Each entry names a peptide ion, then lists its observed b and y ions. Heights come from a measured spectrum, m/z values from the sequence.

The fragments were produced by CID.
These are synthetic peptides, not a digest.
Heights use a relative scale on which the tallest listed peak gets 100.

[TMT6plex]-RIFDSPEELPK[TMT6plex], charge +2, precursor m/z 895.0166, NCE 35
376.276 = 12 y1
386.271 = 3 b1
473.328 = 31 y2
572.308 = 1 y8^2
586.413 = 11 y3
602.314 = 2 b8^2
646.424 = 3 b3
658.856 = 1 b9^2
707.382 = 3 b10^2
715.455 = 6 y4
761.451 = 100 b4
844.498 = 5 y5
848.483 = 4 b5
941.551 = 7 y6
1028.583 = 78 y7
1074.578 = 6 b7
1143.609 = 3 y8
1203.621 = 14 b8
1290.678 = 2 y9
1316.705 = 14 b9
1403.762 = 2 y10
1413.758 = 6 b10

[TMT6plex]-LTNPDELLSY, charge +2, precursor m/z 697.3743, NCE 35
269.113 = 40 y2
382.197 = 20 y3
495.281 = 7 y4
558.345 = 20 b3
836.404 = 13 y7
899.467 = 73 b6
1012.551 = 100 b7
1125.635 = 87 b8

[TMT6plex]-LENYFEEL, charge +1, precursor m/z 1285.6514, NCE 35
472.297 = 12 b2
586.340 = 26 b3
749.403 = 49 b4
896.472 = 53 b5
1025.514 = 87 b6
1154.557 = 100 b7

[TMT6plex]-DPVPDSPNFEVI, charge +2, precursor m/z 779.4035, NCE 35
345.197 = 5 b1
442.250 = 1 b2
541.318 = 100 b3
621.324 = 1 y5
718.377 = 9 y6
753.398 = 7 b5
805.409 = 3 y7
840.430 = 15 b6
1017.489 = 67 y9
1051.526 = 2 b8
1198.594 = 4 b9
1213.610 = 2 y11
1327.637 = 7 b10

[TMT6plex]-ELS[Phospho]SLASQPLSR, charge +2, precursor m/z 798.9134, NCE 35
344.193 = 2 y6^2
359.213 = 14 b1
375.235 = 1 y3
436.253 = 1 y8^2
472.297 = 29 b2
563.269 = 2 y10^2
600.346 = 30 y5
619.811 = 6 y11^2
687.378 = 36 y6
726.327 = 4 b4
758.416 = 100 y7
839.411 = 8 b5
871.500 = 6 y8
910.448 = 18 b6
958.532 = 27 y9
997.480 = 2 b7
1125.530 = 11 y10
1222.592 = 5 b9
1238.614 = 9 y11
1335.676 = 2 b10
1422.708 = 3 b11

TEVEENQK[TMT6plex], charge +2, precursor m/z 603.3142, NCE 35
231.098 = 32 b2
330.166 = 24 b3
374.214 = 6 y4^2
376.276 = 100 y1
438.735 = 5 y5^2
459.209 = 20 b4
488.269 = 100 y6^2
504.334 = 44 y2
552.790 = 3 y7^2
588.251 = 30 b5
618.377 = 72 y3
702.294 = 17 b6
747.420 = 52 y4
830.353 = 29 b7
876.462 = 59 y5
975.531 = 19 y6

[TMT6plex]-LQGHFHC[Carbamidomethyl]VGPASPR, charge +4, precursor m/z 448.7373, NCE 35
264.150 = 23 y5^2
272.172 = 2 y2
292.661 = 14 y6^2
333.200 = 2 b4^2
342.195 = 1 y7^2
359.204 = 11 y3
370.522 = 22 b7^3
403.545 = 33 b8^3
422.552 = 100 b9^3
430.241 = 14 y4
454.903 = 1 b10^3
475.264 = 8 b6^2
478.582 = 7 b11^3
507.592 = 2 b12^3
527.294 = 33 y5
528.334 = 9 b3
555.279 = 25 b7^2
564.274 = 2 y10^2
584.315 = 33 y6
604.813 = 12 b8^2
632.804 = 1 y11^2
633.324 = 51 b9^2

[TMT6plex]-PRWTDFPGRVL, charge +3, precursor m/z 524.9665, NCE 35
242.166 = 2 b2^2
271.176 = 3 y5^2
344.711 = 2 y6^2
385.729 = 2 b4^2
443.243 = 100 b5^2
483.324 = 1 b2
516.777 = 12 b6^2
541.346 = 16 y5
593.814 = 4 b8^2
623.838 = 1 y10^2
671.865 = 3 b9^2
688.414 = 36 y6
721.399 = 3 b10^2
803.441 = 2 y7

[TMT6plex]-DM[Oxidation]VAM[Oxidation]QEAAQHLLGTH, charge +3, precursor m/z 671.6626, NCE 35
314.146 = 33 y3
339.190 = 8 y6^2
345.197 = 17 b1
427.230 = 25 y4
438.738 = 8 y8^2
474.257 = 17 y9^2
492.233 = 8 b2
538.778 = 8 y10^2
540.314 = 33 y5
591.301 = 33 b3
602.807 = 8 y11^2
677.373 = 17 y6
737.337 = 58 b11^2
793.879 = 83 b12^2
805.432 = 17 y7
809.373 = 50 b5
850.421 = 100 b13^2
876.469 = 50 y8
878.932 = 42 b14^2
929.455 = 75 b15^2
937.432 = 8 b6
947.506 = 42 y9
1066.475 = 8 b7
1076.548 = 8 y10